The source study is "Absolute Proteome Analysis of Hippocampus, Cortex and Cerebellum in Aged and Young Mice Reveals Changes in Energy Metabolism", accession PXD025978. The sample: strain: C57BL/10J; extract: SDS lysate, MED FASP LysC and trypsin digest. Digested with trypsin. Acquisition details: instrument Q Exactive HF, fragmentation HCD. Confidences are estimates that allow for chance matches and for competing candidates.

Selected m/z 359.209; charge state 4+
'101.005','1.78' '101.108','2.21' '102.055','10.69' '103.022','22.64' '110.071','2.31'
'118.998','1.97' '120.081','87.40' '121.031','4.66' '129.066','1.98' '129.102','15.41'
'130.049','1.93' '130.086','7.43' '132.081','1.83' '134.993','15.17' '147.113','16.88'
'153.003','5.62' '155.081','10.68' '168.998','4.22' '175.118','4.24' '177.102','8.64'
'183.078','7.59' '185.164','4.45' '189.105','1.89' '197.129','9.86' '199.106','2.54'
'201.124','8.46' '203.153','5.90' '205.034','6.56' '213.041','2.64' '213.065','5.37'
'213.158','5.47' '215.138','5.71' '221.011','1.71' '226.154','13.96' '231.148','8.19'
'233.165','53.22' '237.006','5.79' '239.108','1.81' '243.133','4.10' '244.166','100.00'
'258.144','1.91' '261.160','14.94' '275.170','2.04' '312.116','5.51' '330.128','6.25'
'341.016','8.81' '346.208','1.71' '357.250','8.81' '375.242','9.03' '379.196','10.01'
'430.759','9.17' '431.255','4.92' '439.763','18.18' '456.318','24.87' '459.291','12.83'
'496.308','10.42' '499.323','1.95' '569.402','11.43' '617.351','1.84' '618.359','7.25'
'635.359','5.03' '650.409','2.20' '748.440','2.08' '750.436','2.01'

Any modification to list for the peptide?
No modifications to list.

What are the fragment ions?
147.113  y1 +K
244.166  y2 +P
650.409  y5 +LRH
375.242  y6^2+ +V
439.763  y7^2+ +E
496.308  y8^2+ +L
330.128  b3 +EAE
129.102  y1-H2O
130.086  y1-NH3
226.154  y2-H2O
430.759  y7-H2O^2+
183.078  b2-H2O
312.116  b3-H2O
102.055  a1
101.108  imm. K
110.071  imm. H

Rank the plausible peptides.
EAEILEVLRHPK (prob. 99%)

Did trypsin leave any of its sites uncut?
Total missed: 1 (after R9).